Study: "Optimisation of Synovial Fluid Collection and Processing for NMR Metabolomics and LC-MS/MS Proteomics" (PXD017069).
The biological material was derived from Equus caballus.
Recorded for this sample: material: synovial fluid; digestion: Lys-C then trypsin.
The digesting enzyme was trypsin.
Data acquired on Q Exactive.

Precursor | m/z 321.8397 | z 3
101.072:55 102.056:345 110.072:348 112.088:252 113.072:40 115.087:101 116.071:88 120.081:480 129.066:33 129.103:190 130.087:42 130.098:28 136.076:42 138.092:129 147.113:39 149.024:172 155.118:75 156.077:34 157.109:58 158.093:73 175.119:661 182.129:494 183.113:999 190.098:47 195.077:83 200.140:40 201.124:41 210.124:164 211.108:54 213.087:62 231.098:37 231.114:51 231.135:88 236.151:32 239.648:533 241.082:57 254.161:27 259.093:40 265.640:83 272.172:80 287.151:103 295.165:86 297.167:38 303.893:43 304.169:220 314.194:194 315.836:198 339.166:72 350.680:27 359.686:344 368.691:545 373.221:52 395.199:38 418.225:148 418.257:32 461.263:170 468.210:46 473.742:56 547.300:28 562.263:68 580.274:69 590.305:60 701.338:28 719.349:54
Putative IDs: {"QVEEFRR": "confident"}
Modified residues: none
Matched intensity: 57%
Bonds covered: 5 of 6
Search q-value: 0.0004
Protein match: Apolipoprotein A-IV (APOA4, F6RZ27)
Species: Equus caballus
Precursor neutral mass: 962.497 Da
Stretches of unproven order: F5-R6
Fragment assignments:
101.072 55 a1
102.056 345 imm. E
110.072 348 ?
112.088 252 imm. R-NH3
113.072 40 ?
115.087 101 ?
116.071 88 ?
120.081 480 imm. F
129.066 33 ?
129.103 190 ?
130.087 42 ?
130.098 28 ?
136.076 42 ?
138.092 129 ?
147.113 39 ?
149.024 172 ?
155.118 75 ?
156.077 34 ?
157.109 58 y1-H2O
158.093 73 y1-NH3
175.119 661 y1
182.129 494 ?
183.113 999 ?
190.098 47 ?
195.077 83 ?
200.140 40 a2
201.124 41 ?
210.124 164 b2-H2O
211.108 54 b2-NH3
213.087 62 ?
231.098 37 EE-CO internal
231.114 51 ?
231.135 88 y3-NH3²⁺
236.151 32 ?
239.648 533 y3²⁺
241.082 57 EE-H2O internal
254.161 27 ?
259.093 40 EE internal
265.640 83 ?
272.172 80 ?
287.151 103 ?
295.165 86 y4-H2O²⁺
297.167 38 ?
303.893 43 ?
304.169 220 y4²⁺
314.194 194 y2-NH3
315.836 198 p-H2O³⁺
339.166 72 b3-H2O
350.680 27 ?
359.686 344 y5-H2O²⁺
368.691 545 y5²⁺
373.221 52 ?
395.199 38 b6²⁺
418.225 148 y6²⁺
418.257 32 ?
461.263 170 y3-NH3
468.210 46 b4-H2O
473.742 56 ?
547.300 28 ?
562.263 68 EEFR internal
580.274 69 ?
590.305 60 y4-NH3
701.338 28 ?
719.349 54 y5-NH3